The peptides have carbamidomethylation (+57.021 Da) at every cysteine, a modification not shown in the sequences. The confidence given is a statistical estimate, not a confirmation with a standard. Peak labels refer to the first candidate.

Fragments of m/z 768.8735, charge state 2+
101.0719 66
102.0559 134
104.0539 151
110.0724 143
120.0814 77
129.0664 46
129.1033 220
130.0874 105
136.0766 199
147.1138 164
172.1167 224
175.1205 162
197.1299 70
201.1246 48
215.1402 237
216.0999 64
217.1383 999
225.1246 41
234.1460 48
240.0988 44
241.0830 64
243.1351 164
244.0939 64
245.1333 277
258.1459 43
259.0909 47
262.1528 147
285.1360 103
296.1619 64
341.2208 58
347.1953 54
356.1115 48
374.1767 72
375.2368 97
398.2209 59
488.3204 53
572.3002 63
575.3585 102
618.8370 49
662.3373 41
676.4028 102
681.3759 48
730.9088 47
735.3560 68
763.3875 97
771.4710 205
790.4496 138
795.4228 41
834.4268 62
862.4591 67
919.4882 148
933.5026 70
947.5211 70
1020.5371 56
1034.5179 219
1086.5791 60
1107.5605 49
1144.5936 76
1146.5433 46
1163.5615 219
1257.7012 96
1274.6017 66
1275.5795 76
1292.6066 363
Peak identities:
- y1, 175.1205
- y2, 262.1528
- y3, 375.2368
- y4, 488.3204
- y5, 575.3585
- y6, 676.4028
- y7, 790.4496
- y8, 919.4882
- y9, 1034.5179
- y10, 1163.5615
- y11, 1292.6066
- b2, 245.1333
- b3, 374.1767
- b11, 1275.5795
- y10-NH3, 1146.5433
- y11-H2O, 1274.6017
- a2, 217.1383
- internal SL, 201.1246
- internal IE-CO, 215.1402
- internal NT, 216.0999
- internal IE-H2O, 225.1246
- internal IE, 243.1351
- internal EN, 244.0939
- imm. E, 102.0559
- imm. M, 104.0539
Peptide call: MIEEDENTSLLSR
Chance of being right: 0.90
Mods: none
Elemental formula: C62H105N17O26S
Precursor mass error: +12.2 ppm
Matched intensity: 57%
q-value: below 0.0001
Protein: Amino acid transporter transmembrane domain-containing protein (CAALFM_C700230WA, A0A1D8PQK4)
Protein's organism: Candida albicans
Stretches of unproven order: M1-I2

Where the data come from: The sample comes from Candida albicans. Proteolysis: trypsin. Spectra from LTQ Orbitrap Elite, fragmentation method HCD.